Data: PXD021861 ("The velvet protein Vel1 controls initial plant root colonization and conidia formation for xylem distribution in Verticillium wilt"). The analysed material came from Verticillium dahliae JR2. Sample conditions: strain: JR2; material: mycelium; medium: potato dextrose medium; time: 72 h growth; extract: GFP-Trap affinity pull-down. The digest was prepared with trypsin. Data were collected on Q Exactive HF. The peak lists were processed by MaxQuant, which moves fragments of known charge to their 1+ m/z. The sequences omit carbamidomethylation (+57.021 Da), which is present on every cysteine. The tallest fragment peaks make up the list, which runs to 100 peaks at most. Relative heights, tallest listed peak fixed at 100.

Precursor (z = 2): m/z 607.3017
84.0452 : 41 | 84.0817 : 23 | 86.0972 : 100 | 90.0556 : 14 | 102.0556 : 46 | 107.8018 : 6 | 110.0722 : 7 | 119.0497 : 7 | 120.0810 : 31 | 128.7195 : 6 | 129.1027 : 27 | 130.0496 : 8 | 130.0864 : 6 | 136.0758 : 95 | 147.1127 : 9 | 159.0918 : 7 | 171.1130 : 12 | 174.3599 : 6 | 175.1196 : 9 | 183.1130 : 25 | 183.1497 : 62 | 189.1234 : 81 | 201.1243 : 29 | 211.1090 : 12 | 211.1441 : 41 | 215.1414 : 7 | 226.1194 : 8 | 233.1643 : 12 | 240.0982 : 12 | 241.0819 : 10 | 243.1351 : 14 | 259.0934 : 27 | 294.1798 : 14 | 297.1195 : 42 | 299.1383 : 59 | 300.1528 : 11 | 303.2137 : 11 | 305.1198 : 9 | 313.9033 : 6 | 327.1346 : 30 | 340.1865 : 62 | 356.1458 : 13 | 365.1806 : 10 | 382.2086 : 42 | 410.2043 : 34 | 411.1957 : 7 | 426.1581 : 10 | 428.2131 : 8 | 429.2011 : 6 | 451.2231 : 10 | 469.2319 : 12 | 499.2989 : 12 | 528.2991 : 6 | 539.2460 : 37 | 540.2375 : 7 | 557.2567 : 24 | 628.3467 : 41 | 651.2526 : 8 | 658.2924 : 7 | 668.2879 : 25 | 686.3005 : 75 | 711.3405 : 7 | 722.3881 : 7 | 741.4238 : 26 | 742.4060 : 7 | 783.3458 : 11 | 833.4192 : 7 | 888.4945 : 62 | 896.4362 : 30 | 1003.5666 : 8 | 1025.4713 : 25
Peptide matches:
1) EQGLEEPIEVA (prob. 99%)
Modifications: none; Molecular formula: C52H84N12O21; Precursor error: +1.2 ppm; Explained intensity: 46%; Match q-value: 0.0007; Protein's organism: Verticillium dahliae; Neutral mass: 1212.589 Da
Annotation:
| m/z | ion |
|---|---|
| 84.05 | immonium E-H2O |
| 86.10 | immonium L/I |
| 90.06 | y1 |
| 102.06 | a1 |
| 171.11 | y2-H2O |
| 189.12 | y2 |
| 240.10 | b2-H2O |
| 241.08 | b2-NH3 |
| 297.12 | b3-H2O |
| 300.15 | y3-H2O |
| 340.19 | internal EPI |
| 356.15 | internal EEP |
| 410.20 | b4-H2O |
| 428.21 | b4 |
| 429.20 | internal GLEE |
| 469.23 | internal LEEP |
| 528.30 | y5 |
| 539.25 | b5-H2O |
| 540.24 | b5-NH3 |
| 557.26 | b5 |
| 668.29 | b6-H2O |
| 686.30 | b6 |
| 783.35 | b7 |
| 896.44 | b8 |
| 1025.47 | b9 |